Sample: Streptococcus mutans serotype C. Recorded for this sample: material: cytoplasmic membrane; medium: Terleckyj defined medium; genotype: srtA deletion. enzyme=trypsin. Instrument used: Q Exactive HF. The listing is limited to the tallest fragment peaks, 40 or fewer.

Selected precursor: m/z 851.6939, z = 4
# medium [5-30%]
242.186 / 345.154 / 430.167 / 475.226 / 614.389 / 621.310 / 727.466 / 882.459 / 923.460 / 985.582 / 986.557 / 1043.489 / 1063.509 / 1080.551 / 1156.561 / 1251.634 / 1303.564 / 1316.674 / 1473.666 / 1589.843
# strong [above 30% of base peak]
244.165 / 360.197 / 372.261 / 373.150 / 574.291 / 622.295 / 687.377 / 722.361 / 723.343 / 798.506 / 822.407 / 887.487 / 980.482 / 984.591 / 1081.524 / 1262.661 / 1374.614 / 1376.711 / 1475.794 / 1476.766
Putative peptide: GVANGFQVLSDKVSYSYLVNDYWALELKPK
Reliability: good, 90%
Mods: none | Chemical formula: C159H239N37O46 | Precursor error: -1.0 ppm | Explained intensity: 29% | Backbone bonds with an ion: 9 of 29 | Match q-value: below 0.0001 | Measured neutral mass: 3402.746 Da | Order not shown by the fragments: G1-L18, D21-Y22, E26-L27, P29-K30
Peak identities:
* 244.17 = y2
* 372.26 = y3
* 614.39 = y5
* 727.47 = y6
* 798.51 = y7
* 984.59 = y8
* 1262.66 = y10
* 1376.71 = y11
* 1475.79 = y12